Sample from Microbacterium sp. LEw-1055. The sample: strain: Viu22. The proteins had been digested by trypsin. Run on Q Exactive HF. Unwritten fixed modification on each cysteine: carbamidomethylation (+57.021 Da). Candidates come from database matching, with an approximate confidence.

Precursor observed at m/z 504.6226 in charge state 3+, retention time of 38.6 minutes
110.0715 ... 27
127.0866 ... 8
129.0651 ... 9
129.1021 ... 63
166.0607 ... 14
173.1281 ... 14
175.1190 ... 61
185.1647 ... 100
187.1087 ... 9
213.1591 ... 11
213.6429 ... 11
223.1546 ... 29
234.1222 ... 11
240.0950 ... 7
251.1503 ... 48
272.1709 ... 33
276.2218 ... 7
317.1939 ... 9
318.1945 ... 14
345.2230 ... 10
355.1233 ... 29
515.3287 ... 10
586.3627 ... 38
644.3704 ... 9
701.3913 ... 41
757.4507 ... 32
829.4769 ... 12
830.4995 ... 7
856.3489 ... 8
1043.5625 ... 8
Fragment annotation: internal AG = 129.0651 | y(1) = 175.1190 | a(2) = 185.1647 | b(2) = 213.1591 | y(3) = 345.2230 | y(5) = 515.3287 | y(6) = 586.3627 | y(7) = 701.3913
Plausible peptides:
#1 LVQQDVKDAGIAVR: 99%
Modified residues: none; Mass error: -0.5 ppm; Explained intensity: 41%; Backbone bonds with an ion: 6 of 13; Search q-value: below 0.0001; Observed mass: 1510.846 Da; Order taken from the database: L1-V2, Q3-K7, G10-I11, A12-V13